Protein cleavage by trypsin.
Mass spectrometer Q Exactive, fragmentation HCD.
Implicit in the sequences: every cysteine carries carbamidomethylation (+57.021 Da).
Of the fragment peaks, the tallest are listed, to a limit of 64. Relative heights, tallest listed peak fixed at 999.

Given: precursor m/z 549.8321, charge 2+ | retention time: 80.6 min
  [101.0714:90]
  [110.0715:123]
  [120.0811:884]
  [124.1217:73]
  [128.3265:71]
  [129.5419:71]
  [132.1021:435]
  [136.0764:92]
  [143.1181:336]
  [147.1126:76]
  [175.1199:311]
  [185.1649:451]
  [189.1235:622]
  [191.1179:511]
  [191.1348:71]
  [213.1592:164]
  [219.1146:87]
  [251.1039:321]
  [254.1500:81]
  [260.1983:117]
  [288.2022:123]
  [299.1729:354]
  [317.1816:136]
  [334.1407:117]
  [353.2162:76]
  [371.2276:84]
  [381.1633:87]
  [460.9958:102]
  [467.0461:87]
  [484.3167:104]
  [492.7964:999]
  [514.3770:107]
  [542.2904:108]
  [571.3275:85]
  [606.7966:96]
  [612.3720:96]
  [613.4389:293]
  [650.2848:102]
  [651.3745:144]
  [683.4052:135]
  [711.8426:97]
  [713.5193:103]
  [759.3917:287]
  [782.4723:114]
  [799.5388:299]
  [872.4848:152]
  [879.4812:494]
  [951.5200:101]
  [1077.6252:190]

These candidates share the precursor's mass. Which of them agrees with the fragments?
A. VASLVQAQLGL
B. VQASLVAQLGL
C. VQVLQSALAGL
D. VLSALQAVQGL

Answer: D

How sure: firm
Peak assignments:
189.1235 → y2
185.1649 → a2
132.1021 → y1
299.1729 → y3-H2O
213.1592 → b2
317.1816 → y3
683.4052 → b7
782.4723 → b8
484.3167 → b5
612.3720 → b6
101.0714 → Imm-Q
371.2276 → b4
353.2162 → b4-H2O